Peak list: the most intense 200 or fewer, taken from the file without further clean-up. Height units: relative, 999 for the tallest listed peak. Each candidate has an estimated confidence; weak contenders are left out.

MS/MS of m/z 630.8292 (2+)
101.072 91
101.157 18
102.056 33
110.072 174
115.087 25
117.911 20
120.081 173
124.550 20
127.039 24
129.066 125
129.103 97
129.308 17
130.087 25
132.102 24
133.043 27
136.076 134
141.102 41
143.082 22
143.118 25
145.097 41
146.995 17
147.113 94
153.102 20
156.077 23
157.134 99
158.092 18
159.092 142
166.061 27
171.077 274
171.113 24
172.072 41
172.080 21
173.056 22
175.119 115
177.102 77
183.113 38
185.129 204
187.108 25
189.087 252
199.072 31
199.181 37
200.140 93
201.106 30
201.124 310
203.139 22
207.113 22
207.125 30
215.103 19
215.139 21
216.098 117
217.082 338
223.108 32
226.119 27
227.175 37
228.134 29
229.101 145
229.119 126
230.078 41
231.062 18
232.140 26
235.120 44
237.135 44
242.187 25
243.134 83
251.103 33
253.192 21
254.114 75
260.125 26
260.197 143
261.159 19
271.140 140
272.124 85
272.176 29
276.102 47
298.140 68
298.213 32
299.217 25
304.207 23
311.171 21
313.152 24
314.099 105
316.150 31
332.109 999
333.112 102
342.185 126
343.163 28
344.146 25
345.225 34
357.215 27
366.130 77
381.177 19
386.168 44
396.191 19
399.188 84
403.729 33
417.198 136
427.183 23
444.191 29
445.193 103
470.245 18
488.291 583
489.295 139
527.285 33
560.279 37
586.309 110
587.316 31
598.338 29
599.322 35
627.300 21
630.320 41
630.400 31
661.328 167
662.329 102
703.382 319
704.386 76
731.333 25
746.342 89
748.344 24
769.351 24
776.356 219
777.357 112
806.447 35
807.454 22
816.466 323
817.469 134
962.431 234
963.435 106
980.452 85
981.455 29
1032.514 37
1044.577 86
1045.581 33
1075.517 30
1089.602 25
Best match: TDDIISQPMLK
P(correct): 99%
Chemical formula: C54H93N13O19S; Precursor error: +0.6 ppm; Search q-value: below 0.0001; Protein: Mitochondrial import receptor subunit TOM70 (TOMM70, O94826); Observed mass: 1259.644 Da; Cleavage: one end was not made by the enzyme
Matched peaks: immonium Q 101.072, y1-H2O 129.103, y1-NH3 130.087, y1 147.113, a2 189.087, b2-H2O 199.072, b2 217.082, y2-H2O 242.187, y2 260.197, int(SQP) 313.152, b3-H2O 314.099, b3 332.109, b3 13C 333.112, int(PML) 342.185, int(DDI) 344.146, a4 417.198, b4-H2O 427.183, int(SQPM) 444.191, b4 445.193, int(QPML) 470.245, y4 488.291, y4 13C 489.295, y5-NH3 599.322, b6-H2O 627.300, y6 703.382, y6 13C 704.386, y7 816.466, y7 13C 817.469, y9 1044.577, y9 13C 1045.581

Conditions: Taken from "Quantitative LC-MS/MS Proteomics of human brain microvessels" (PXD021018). The sample analysed here came from Homo sapiens. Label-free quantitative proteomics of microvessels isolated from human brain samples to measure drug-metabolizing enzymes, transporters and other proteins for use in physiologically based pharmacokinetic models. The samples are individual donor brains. Sample conditions: material: brain microvessels; extract: tryptic peptides (FASP). Cleavage enzyme: trypsin. Acquisition details: instrument Q Exactive HF, fragmentation HCD.